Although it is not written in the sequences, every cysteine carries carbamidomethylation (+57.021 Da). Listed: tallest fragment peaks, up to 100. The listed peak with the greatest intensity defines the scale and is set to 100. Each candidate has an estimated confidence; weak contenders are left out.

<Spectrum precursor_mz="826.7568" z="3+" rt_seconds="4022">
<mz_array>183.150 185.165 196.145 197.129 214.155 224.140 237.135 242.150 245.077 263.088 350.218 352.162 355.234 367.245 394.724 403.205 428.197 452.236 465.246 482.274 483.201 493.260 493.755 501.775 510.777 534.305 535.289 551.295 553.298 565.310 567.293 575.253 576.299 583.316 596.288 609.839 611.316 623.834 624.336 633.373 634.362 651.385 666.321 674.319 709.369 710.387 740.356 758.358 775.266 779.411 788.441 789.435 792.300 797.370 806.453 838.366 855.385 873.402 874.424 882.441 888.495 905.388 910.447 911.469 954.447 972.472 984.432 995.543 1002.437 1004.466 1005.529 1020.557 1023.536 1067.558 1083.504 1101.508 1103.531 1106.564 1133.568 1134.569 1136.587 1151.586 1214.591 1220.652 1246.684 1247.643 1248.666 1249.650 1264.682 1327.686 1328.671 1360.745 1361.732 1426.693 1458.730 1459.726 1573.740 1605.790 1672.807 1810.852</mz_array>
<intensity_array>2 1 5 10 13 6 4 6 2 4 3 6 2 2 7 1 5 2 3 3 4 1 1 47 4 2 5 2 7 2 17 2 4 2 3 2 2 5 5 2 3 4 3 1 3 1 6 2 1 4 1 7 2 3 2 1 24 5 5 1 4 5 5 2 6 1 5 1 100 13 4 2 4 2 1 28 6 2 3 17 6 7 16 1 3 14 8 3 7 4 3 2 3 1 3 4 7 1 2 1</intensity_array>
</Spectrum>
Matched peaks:
1002.437,y8
501.775,b9-H2O++
1101.508,y9
1134.569,b10-NH3
567.293,b10-H2O++
1214.591,y10
1247.643,b11-NH3
214.155,a2
197.129,int VP
1264.682,b11
789.435,b7-NH3
1151.586,b10
1573.740,y13
394.724,b7-H2O++
553.298,b5-NH3
740.356,int PLRDEE
352.162,int HVD
224.140,b2-H2O
242.150,b2
905.388,y7
624.336,b11-H2O++ 13C
984.432,y8-H2O
623.834,b11-H2O++
651.385,b6-H2O
1327.686,y11
888.495,b8-NH3
483.201,int HVDM
510.777,b9++
237.135,int VH
263.088,y2
576.299,b10++
1459.726,y12 13C
482.274,int PLRD
1458.730,y12
1133.568,b10-H2O
367.245,int PLR
806.453,b7
611.316,int PLRDE
1020.557,b9
355.234,b3
1360.745,b12-NH3
245.077,y2-H2O
792.300,y6
1672.807,y14
775.266,y6-NH3
788.441,b7-H2O
1083.504,y9-H2O
Rank 1: QLINTVHVDMLIVPLRDEEDE 99%
Theoretical neutral mass: 2477.2472 Da | Mass error: +0.6 ppm | Matched intensity: 70% | Species: Klebsiella pneumoniae

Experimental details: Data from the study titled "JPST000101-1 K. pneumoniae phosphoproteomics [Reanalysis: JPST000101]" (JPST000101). The sample material stems from Klebsiella pneumoniae. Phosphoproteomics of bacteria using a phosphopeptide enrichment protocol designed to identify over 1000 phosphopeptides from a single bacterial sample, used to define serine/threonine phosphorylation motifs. Sample conditions: extract: phosphopeptide enrichment. Proteins were proteolysed with trypsin. Source instrument: TripleTOF 5600.